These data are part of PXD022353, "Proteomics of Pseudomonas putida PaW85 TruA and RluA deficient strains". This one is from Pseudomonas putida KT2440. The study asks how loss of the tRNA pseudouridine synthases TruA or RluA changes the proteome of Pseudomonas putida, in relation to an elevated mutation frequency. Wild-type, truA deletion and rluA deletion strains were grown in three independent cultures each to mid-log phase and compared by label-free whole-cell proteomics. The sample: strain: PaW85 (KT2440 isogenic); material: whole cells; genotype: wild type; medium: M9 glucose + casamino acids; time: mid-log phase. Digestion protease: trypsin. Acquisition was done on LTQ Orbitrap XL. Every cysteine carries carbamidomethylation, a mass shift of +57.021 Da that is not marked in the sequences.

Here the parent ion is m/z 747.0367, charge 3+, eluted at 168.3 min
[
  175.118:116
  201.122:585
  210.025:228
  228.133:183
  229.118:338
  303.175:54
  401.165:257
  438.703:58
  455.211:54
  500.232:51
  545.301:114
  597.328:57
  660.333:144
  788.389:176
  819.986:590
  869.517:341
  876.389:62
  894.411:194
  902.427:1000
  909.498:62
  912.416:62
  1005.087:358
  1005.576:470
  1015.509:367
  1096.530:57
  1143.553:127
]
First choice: EPGHYGAVTLAQINQDLEQR [good, 90%]
Mods: none
Error: -6.5 ppm
Explained intensity: 40%
From protein: 3-dehydroquinate dehydratase 1 (aroQ1, Q88QD4)
Protein's organism: Pseudomonas putida
Assigned peaks:
y7: 902.43
y8: 1015.51
b9-H2O: 894.41
int(GAV): 228.13
y6: 788.39
y5: 660.33
y1: 175.12
y4: 545.30
b9: 912.42
b11: 1096.53
y2: 303.18